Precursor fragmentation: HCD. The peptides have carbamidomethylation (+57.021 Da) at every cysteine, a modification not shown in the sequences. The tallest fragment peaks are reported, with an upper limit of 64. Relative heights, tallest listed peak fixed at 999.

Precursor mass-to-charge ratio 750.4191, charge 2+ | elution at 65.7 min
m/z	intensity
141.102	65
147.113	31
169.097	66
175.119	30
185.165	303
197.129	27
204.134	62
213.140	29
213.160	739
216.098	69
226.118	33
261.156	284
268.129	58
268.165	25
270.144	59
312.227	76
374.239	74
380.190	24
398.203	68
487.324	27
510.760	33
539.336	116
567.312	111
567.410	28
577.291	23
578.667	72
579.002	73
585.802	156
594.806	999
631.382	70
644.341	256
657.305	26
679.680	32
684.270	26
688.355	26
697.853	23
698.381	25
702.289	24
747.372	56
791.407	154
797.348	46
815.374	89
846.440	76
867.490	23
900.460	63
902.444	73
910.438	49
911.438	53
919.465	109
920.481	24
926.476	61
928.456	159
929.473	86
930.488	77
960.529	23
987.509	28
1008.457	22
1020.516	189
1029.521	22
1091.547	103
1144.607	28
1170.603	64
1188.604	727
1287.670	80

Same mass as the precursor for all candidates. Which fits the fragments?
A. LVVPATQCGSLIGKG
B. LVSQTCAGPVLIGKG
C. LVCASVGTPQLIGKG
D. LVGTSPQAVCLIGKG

A
Series b and y, matched ions: 17 for A, 7 for B, 7 for C and 7 for D.

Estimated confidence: 0.99
Peak labels:
y2: 204.134
y3: 261.156
y4: 374.239
y5: 487.324
y7: 631.382
y8: 791.407
y9: 919.465
y10: 1020.516
y10++: 510.760
y11: 1091.547
y12: 1188.604
y12++: 594.806
y13: 1287.670
y13++: 644.341
b2: 213.160
b3: 312.227
b9: 926.476
y9-NH3: 902.444
y12-H2O: 1170.603
y12-H2O++: 585.802
a2: 185.165
int. PA-CO: 141.102
int. PA: 169.097
int. VP: 197.129
int. VPA: 268.165
int. PAT: 270.144
int. PATQ: 398.203